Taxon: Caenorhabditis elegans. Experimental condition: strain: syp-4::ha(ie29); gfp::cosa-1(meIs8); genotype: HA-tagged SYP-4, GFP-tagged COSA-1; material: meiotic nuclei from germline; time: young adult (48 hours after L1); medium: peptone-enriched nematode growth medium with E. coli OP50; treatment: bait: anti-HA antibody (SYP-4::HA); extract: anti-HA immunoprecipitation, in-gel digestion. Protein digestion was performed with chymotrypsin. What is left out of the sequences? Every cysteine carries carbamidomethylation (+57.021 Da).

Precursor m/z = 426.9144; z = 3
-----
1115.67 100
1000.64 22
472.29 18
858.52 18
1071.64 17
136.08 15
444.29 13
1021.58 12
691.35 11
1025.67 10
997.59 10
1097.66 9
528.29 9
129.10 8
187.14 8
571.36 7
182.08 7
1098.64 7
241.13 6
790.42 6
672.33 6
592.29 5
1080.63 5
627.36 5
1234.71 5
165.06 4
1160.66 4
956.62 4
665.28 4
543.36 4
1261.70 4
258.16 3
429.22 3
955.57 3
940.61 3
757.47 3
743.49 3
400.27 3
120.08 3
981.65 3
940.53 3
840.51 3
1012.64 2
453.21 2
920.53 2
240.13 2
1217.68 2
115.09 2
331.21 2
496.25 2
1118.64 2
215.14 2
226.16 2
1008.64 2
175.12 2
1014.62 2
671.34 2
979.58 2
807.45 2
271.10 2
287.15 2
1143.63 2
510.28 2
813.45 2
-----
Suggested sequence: TRTIVVRRDY - 99%
Mods: none; Formula: C55H95N19O16; Calculated mass: 1277.7204 Da; Mass error: +0.7 ppm; Share of listed intensity explained: 31%; Cleavages seen: 6 of 9; Protein: Small ribosomal subunit protein uS17 (rps-11, Q20206); Specificity: one end was not made by the enzyme
Peak annotations: imm Y 136.08 | y1 182.08 | b2-NH3 241.13 | b2 258.16 | a3 331.21 | a4 444.29 | y3 453.21 | b4 472.29 | a5 543.36 | b5 571.36 | y4-NH3 592.29 | y5-NH3 691.35 | y6-NH3 790.42 | y6 807.45 | y7 920.53 | y8 1021.58 | b9-NH3 1080.63 | b9 1097.66 | y9-NH3 1160.66